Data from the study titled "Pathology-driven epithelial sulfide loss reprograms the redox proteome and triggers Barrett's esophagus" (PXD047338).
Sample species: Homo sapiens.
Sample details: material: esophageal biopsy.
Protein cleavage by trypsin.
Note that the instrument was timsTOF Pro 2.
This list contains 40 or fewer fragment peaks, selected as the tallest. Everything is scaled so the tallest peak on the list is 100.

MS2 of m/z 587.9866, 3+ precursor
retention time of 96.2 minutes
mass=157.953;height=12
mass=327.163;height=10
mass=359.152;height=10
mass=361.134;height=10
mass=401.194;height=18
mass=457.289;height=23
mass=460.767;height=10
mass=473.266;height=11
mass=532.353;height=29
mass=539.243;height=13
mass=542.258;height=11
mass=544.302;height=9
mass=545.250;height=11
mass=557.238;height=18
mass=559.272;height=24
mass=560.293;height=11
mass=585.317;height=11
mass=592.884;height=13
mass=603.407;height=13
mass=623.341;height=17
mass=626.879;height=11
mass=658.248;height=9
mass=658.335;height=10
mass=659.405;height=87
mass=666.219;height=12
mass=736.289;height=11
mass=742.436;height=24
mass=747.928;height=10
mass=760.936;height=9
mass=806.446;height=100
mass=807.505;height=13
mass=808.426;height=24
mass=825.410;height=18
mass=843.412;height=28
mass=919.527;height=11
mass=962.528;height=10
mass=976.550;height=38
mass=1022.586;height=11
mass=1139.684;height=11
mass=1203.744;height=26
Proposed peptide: STGEALVQGLM(+15.99)GAAVTLK (confidence 90%)
PTMs: oxidation on M11
Calculated monoisotopic mass: 1760.9342 Da
Bonds covered: 6 of 17
Source protein: Ubiquinone biosynthesis protein COQ9, mitochondrial (COQ9, O75208)
Residues: 292-309
Organism: Homo sapiens
Neutral mass: 1760.938 Da
Fragment assignments:
mass=157.953;height=12 "?"
mass=327.163;height=10 "?"
mass=359.152;height=10 "?"
mass=361.134;height=10 "?"
mass=401.194;height=18 "?"
mass=457.289;height=23 "?"
mass=460.767;height=10 "?"
mass=473.266;height=11 "?"
mass=532.353;height=29 "?"
mass=539.243;height=13 "?"
mass=542.258;height=11 "?"
mass=544.302;height=9 "y11-NH3 2+"
mass=545.250;height=11 "?"
mass=557.238;height=18 "?"
mass=559.272;height=24 "b6"
mass=560.293;height=11 "?"
mass=585.317;height=11 "?"
mass=592.884;height=13 "?"
mass=603.407;height=13 "?"
mass=623.341;height=17 "?"
mass=626.879;height=11 "?"
mass=658.248;height=9 "?"
mass=658.335;height=10 "b7"
mass=659.405;height=87 "y7"
mass=666.219;height=12 "?"
mass=736.289;height=11 "?"
mass=742.436;height=24 "?"
mass=747.928;height=10 "?"
mass=760.936;height=9 "?"
mass=806.446;height=100 "y8"
mass=807.505;height=13 "?"
mass=808.426;height=24 "?"
mass=825.410;height=18 "b9-H2O"
mass=843.412;height=28 "b9"
mass=919.527;height=11 "y9"
mass=962.528;height=10 "?"
mass=976.550;height=38 "y10"
mass=1022.586;height=11 "?"
mass=1139.684;height=11 "y12-CH4SO"
mass=1203.744;height=26 "?"